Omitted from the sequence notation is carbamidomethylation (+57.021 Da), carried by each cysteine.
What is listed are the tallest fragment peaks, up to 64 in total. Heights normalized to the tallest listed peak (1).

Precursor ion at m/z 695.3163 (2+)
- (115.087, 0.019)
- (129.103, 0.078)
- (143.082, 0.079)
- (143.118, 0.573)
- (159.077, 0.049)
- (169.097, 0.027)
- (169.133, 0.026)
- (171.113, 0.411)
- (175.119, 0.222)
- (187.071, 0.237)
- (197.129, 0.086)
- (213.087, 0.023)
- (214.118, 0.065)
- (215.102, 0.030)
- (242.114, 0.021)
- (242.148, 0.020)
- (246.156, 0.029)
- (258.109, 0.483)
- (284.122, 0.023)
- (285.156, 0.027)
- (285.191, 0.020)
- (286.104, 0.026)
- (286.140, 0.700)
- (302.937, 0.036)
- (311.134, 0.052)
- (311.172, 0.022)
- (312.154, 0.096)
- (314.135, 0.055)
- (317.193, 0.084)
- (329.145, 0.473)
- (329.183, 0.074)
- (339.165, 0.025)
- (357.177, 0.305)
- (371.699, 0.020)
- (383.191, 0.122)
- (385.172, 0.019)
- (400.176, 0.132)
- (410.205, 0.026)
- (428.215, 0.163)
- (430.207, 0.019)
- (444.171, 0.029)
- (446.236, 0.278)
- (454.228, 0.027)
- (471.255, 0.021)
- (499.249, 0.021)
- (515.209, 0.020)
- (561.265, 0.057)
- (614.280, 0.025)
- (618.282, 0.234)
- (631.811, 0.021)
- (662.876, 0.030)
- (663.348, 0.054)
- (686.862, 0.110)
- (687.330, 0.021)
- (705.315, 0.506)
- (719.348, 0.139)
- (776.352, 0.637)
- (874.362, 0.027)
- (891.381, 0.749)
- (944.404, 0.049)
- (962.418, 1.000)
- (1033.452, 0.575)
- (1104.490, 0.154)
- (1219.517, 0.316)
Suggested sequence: AVDAAADASGDEAAR (very strong)
Theoretical neutral mass: 1388.6168 Da; Mass error: +0.9 ppm; Bond coverage: 13 of 14; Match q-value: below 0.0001; Protein: Enoyl-CoA hydratase/carnitine racemase (Partial match) (FRAAL5276, Q0RF42); Residues: 248-262; Measured neutral mass: 1388.618 Da
Assigned peaks:
- (115.087, 0.019) "internal AA-CO"
- (129.103, 0.078) "?"
- (143.082, 0.079) "internal AA"
- (143.118, 0.573) "a(2)"
- (159.077, 0.049) "internal AS"
- (169.097, 0.027) "?"
- (169.133, 0.026) "?"
- (171.113, 0.411) "b(2)"
- (175.119, 0.222) "y(1)"
- (187.071, 0.237) "internal DA"
- (197.129, 0.086) "?"
- (213.087, 0.023) "?"
- (214.118, 0.065) "internal AAA"
- (215.102, 0.030) "internal VD"
- (242.114, 0.021) "?"
- (242.148, 0.020) "?"
- (246.156, 0.029) "y(2)"
- (258.109, 0.483) "internal DAA"
- (284.122, 0.023) "?"
- (285.156, 0.027) "?"
- (285.191, 0.020) "?"
- (286.104, 0.026) "?"
- (286.140, 0.700) "b(3)"
- (302.937, 0.036) "?"
- (311.134, 0.052) "?"
- (311.172, 0.022) "?"
- (312.154, 0.096) "?"
- (314.135, 0.055) "?"
- (317.193, 0.084) "y(3)"
- (329.145, 0.473) "internal DAAA"
- (329.183, 0.074) "a(4)"
- (339.165, 0.025) "b(4)-H2O"
- (357.177, 0.305) "b(4)"
- (371.699, 0.020) "?"
- (383.191, 0.122) "?"
- (385.172, 0.019) "?"
- (400.176, 0.132) "?"
- (410.205, 0.026) "b(5)-H2O"
- (428.215, 0.163) "b(5)"
- (430.207, 0.019) "?"
- (444.171, 0.029) "?"
- (446.236, 0.278) "y(4)"
- (454.228, 0.027) "?"
- (471.255, 0.021) "a(6)"
- (499.249, 0.021) "b(6)"
- (515.209, 0.020) "?"
- (561.265, 0.057) "y(5)"
- (614.280, 0.025) "b(7)"
- (618.282, 0.234) "y(6)"
- (631.811, 0.021) "?"
- (662.876, 0.030) "?"
- (663.348, 0.054) "?"
- (686.862, 0.110) "?"
- (687.330, 0.021) "?"
- (705.315, 0.506) "y(7)"
- (719.348, 0.139) "?"
- (776.352, 0.637) "y(8)"
- (874.362, 0.027) "y(9)-NH3"
- (891.381, 0.749) "y(9)"
- (944.404, 0.049) "b(11)"
- (962.418, 1.000) "y(10)"
- (1033.452, 0.575) "y(11)"
- (1104.490, 0.154) "y(12)"
- (1219.517, 0.316) "y(13)"

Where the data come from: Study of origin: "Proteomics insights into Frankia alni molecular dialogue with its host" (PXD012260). The analysed material came from Frankia alni ACN14a. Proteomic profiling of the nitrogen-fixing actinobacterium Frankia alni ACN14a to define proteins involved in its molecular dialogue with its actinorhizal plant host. Sample conditions: strain: ACN14a. Protease for the digest: trypsin. MS/MS acquired on Q Exactive.